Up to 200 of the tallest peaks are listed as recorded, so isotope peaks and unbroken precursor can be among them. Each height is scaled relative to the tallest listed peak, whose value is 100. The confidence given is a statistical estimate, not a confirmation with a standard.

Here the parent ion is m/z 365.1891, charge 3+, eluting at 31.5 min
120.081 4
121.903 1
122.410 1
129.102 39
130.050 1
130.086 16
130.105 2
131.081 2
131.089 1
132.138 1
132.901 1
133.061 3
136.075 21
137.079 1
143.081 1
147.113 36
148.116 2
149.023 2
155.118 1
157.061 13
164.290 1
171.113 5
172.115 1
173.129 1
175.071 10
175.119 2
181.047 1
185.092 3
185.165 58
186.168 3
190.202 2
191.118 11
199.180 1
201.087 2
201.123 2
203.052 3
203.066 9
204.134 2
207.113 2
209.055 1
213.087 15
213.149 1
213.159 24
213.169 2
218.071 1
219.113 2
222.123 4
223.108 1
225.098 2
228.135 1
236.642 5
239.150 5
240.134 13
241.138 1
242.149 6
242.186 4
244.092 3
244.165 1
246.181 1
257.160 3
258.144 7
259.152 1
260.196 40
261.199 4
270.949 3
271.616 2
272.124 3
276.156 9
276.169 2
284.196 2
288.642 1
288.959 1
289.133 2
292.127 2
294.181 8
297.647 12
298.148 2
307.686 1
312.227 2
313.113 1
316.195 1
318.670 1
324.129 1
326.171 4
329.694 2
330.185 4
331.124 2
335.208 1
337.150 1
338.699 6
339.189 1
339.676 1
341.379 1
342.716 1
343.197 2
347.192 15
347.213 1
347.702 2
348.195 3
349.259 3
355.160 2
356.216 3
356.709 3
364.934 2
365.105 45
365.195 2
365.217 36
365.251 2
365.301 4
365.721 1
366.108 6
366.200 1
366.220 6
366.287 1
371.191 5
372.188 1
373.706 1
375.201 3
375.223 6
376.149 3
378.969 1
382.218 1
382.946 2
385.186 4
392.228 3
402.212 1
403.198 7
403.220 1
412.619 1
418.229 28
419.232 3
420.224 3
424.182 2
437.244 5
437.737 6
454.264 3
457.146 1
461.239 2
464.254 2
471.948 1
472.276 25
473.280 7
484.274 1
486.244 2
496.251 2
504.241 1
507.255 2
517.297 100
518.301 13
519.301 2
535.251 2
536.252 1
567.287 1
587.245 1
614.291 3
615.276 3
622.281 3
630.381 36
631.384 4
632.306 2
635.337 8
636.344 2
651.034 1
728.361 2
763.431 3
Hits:
* SDQKYPDLK, probability 99%
Modifications: none | Mass error: +0.3 ppm | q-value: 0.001 | Protein match: Glycogenin glucosyltransferase (CAALFM_C101360CA, A0A1D8PCG4) | Position in protein: 32-40 | Taxon: Candida albicans | Neutral mass: 1092.545 Da
Peak labels: 129.102 y1-H2O, 130.086 y1-NH3, 130.105 y1-H2O iso1, 131.089 y1-NH3 iso1, 136.075 Y immonium, 137.079 Y immonium iso1, 147.113 y1, 148.116 y1 iso1, 175.071 a2, 203.066 b2, 236.642 y4(2+), 242.186 y2-H2O, 260.196 y2, 261.199 y2 iso1, 313.113 b3-H2O, 326.171 PDL internal, 331.124 b3, 372.188 DQK internal, 373.706 y6-NH3(2+), 375.223 y3, 376.149 YPD internal, 382.218 y6(2+), 420.224 QKY internal, 437.244 y7-H2O(2+), 437.737 y7-NH3(2+), 454.264 y4-H2O, 472.276 y4, 473.280 y4 iso1, 504.241 KYPD internal, 535.251 DQKY internal, 622.281 b5, 635.337 y5, 636.344 y5 iso1, 763.431 y6

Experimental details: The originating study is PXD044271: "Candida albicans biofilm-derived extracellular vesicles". The sample is from Candida albicans. Experimental condition: strain: SC5314; material: biofilm-derived extracellular vesicles; medium: RPMI 1640 with HEPES; time: 48 h biofilm growth. Cleaved with trypsin. Spectra were acquired on Q Exactive HF.